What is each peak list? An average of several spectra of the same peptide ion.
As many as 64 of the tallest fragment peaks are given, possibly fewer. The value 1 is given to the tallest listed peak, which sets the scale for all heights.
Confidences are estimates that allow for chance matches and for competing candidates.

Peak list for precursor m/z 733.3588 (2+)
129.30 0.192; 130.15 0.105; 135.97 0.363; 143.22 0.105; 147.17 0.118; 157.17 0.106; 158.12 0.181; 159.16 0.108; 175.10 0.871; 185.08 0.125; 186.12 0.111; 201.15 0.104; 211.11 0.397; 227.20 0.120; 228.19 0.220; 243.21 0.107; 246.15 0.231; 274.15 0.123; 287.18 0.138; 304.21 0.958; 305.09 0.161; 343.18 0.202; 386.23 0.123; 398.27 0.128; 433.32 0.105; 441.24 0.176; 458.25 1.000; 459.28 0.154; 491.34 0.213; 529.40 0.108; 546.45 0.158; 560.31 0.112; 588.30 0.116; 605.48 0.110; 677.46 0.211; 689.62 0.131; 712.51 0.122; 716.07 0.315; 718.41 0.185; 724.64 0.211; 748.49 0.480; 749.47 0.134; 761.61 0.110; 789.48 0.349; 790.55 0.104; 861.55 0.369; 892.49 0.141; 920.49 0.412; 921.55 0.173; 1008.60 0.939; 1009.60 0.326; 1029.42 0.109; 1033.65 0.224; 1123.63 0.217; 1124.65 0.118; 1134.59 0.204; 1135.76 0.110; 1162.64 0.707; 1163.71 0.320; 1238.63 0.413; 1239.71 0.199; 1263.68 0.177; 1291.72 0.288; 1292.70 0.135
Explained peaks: 175.10 y(1) | 304.21 y(2) | 433.32 y(3) | 546.45 y(4) | 677.46 y(5) | 748.49 y(6) | 861.55 y(7) | 1008.60 y(8) | 1123.63 y(9) | 1238.63 y(10) | 228.19 b(2) | 343.18 b(3) | 458.25 b(4) | 605.48 b(5) | 718.41 b(6) | 789.48 b(7) | 920.49 b(8) | 1033.65 b(9) | 1162.64 b(10) | 1291.72 b(11) | 157.17 y(1)-18 | 287.18 y(2)-17 | 529.40 y(4)-17 | 211.11 b(2)-17 | 441.24 b(4)-17 | 588.30 b(5)-17 | 892.49 a(8) | 1134.59 a(10) | 1263.68 a(11) | 724.64 precursor-18^2 | 459.28 b(4) 13C | 749.47 y(6) 13C | 790.55 b(7) 13C | 921.55 b(8) 13C | 1009.60 y(8) 13C | 1124.65 y(9) 13C | 1163.71 b(10) 13C | 1239.71 y(10) 13C | 1292.70 b(11) 13C
Match: ARDDFLAMLEER (confidence 99%)
Molecular formula: C62H100N18O21S; Share of listed intensity explained: 76%; Order taken from the database: A1-R2

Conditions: The sample derives from Zea mays. How were the ions fragmented? By HCD. Fragment tolerance: 0.5 m/z.